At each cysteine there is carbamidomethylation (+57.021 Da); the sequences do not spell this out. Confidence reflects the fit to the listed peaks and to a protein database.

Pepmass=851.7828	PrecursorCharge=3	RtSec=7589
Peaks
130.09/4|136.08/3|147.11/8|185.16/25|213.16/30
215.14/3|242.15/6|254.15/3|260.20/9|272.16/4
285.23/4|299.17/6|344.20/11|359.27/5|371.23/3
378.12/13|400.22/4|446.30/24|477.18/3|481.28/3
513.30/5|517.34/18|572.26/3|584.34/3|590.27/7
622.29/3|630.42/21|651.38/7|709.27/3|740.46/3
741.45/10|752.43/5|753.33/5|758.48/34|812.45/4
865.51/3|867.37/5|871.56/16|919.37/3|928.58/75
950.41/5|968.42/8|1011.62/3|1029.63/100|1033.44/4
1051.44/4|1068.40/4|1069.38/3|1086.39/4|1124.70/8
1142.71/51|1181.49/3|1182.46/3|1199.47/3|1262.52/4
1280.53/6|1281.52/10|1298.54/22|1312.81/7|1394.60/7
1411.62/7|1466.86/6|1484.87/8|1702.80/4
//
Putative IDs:
- IVMMDYNTTGDGLLTGIQLASVIK 0.99
PTMs: none
Molecular formula: C112H189N27O36S2
Precursor mass error: +1.4 ppm
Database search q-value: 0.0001
Precursor neutral mass: 2552.327 Da
Cleavage: one end was not made by the enzyme
Order not fixed by the main ion series: I1-V2, M4-D5, G10-D11
Peak annotations:
y1-NH3: 130.09
Imm-Y: 136.08
y1: 147.11
a2: 185.16
b2: 213.16
y4-NH3 2+: 215.14
internal IQ: 242.15
internal LTG-H2O: 254.15
y2: 260.20
internal LTG: 272.16
b3: 344.20
y3: 359.27
y7-NH3 2+: 371.23
internal MMD: 378.12
internal TGIQ: 400.22
y4: 446.30
internal VMMD: 477.18
y5: 517.34
b5-H2O: 572.26
b5: 590.27
y6: 630.42
y7-H2O: 740.46
y7-NH3: 741.45
b6: 753.33
y7: 758.48
b7: 867.37
y8: 871.56
y9: 928.58
b8-H2O: 950.41
b8: 968.42
y10-H2O: 1011.62
y10: 1029.63
y11-H2O: 1124.70
y11: 1142.71
b12-H2O: 1280.53
b12-NH3: 1281.52
b12: 1298.54
y13: 1312.81
b13-NH3: 1394.60
b13: 1411.62
y15-H2O: 1466.86
y15: 1484.87

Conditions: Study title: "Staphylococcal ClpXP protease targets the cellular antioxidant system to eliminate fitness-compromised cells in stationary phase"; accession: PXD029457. Species: Staphylococcus aureus. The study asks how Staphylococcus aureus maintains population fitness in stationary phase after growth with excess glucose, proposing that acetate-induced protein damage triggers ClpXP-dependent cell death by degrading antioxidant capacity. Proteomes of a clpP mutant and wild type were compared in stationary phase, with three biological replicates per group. 100 µg protein reduced (DTT), alkylated (iodoacetamide), trypsin digested, C18 cleaned; 500 ng on 50 cm PepMap C18 nanoLC, 155 min gradient; Orbitrap Fusion Lumos DDA, HCD, MS1 120k, MS2 30k. Peptides were generated by digestion with trypsin. MS instrument: Orbitrap Fusion Lumos.